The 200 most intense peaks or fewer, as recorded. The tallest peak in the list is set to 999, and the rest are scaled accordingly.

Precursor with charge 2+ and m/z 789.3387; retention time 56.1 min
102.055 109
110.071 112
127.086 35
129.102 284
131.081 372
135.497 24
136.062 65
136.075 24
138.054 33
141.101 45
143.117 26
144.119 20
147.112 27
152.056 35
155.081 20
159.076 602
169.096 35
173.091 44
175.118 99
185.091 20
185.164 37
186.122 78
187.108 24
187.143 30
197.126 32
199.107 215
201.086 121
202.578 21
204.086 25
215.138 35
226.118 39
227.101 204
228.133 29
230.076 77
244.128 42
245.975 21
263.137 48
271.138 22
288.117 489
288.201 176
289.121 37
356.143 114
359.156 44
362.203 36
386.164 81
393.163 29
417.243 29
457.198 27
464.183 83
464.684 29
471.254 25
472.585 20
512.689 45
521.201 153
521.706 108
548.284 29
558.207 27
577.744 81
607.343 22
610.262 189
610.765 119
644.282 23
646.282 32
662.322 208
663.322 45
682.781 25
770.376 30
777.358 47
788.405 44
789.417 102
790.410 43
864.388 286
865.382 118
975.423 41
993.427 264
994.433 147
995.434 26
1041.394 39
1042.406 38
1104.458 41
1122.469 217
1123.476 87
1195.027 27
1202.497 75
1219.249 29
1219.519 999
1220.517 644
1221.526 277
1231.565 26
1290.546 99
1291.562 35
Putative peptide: SAEAPEESDNMEIR
P(correct): 99%
Chemical formula: C62H100N18O28S
Error: -3.0 ppm
Protein match: Cell shape-determining protein MreB (mreB, Q01465)
Location: 217-230
Taxon: Bacillus subtilis
Neutral mass: 1576.663 Da
Order taken from the database: S1-A2
Matched peaks:
102.055	imm. E
131.081	a2
141.101	internal AP-CO
159.076	b2
169.096	internal AP
173.091	internal AE-CO
175.118	y1
199.107	internal PE-CO
201.086	internal AE
227.101	internal PE
230.076	internal DN
288.117	b3
288.201	y2
289.121	b3 13C
356.143	internal PEE
359.156	b4
417.243	y3
548.284	y4
610.262	y10++
610.765	y10++ 13C
662.322	y5
663.322	y5 13C
777.358	y6
864.388	y7
975.423	y8-H2O
993.427	y8
994.433	y8 13C
995.434	y8 13C2
1104.458	y9-H2O
1122.469	y9
1123.476	y9 13C
1202.497	y10-NH3
1219.519	y10
1220.517	y10 13C
1221.526	y10 13C2
1290.546	y11

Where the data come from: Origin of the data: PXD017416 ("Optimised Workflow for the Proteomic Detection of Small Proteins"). The analysed material came from Bacillus subtilis subsp. subtilis str. 168. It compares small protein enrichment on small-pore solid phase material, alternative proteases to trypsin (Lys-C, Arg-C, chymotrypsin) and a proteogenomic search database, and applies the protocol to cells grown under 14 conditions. Sample details: strain: 168 trp+; material: cells (intracellular proteins); extract: Lys-C digest; method: Q Exactive, HCD. The peptides come from proteins digested with trypsin. These are HCD spectra.